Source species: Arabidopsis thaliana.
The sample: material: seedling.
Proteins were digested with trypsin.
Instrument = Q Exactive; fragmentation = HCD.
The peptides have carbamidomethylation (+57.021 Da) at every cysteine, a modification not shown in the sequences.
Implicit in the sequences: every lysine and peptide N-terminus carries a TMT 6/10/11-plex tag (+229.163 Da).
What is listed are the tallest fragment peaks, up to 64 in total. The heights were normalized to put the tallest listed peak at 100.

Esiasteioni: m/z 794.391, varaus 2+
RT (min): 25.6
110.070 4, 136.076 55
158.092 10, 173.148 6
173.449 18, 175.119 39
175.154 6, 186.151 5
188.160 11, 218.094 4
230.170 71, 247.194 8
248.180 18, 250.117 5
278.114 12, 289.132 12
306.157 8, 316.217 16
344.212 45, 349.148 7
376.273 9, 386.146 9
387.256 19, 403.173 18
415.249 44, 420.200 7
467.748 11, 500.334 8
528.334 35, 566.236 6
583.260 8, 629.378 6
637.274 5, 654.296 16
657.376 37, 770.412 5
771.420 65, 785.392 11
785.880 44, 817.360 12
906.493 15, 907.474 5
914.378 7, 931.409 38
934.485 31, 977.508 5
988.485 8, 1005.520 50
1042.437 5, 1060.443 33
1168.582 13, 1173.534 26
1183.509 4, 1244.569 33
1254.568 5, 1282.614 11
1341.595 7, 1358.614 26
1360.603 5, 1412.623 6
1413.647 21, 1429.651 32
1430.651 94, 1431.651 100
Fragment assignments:
| m/z | ion |
|---|---|
| 175.119 | y1 |
| 306.157 | y2 |
| 420.200 | y3 |
| 583.260 | y4 |
| 654.296 | y5 |
| 817.360 | y6 |
| 931.409 | y7 |
| 1060.443 | y8 |
| 1173.534 | y9 |
| 1244.569 | y10 |
| 344.212 | b1 |
| 415.249 | b2 |
| 528.334 | b3 |
| 657.376 | b4 |
| 771.420 | b5 |
| 934.485 | b6 |
| 1005.520 | b7 |
| 1168.582 | b8 |
| 1282.614 | b9 |
| 1413.647 | b10 |
| 158.092 | y1-NH3 |
| 289.132 | y2-NH3 |
| 403.173 | y3-NH3 |
| 566.236 | y4-NH3 |
| 637.274 | y5-NH3 |
| 914.378 | y7-NH3 |
| 1042.437 | y8-H2O |
| 988.485 | b7-NH3 |
| 316.217 | a1 |
| 387.256 | a2 |
| 500.334 | a3 |
| 629.378 | a4 |
| 785.392 | parent-H2O++ |
| 785.880 | parent-NH3++ |
| 250.117 | int(NY-CO) |
| 278.114 | int(NY) |
| 349.148 | int(NYA) |
| 136.076 | immonium Y |
| 230.170 | cleaved tag |
Best hit: NALENYAYNMR 0.99
Molecular formula: C66[13C]4H107N18[15N]O21S
Theoretical neutral mass: 1586.7714 Da
Backbone bonds with an ion: 10 of 10
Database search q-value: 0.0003
Precursor neutral mass: 1586.767 Da
Order not shown by the fragments: none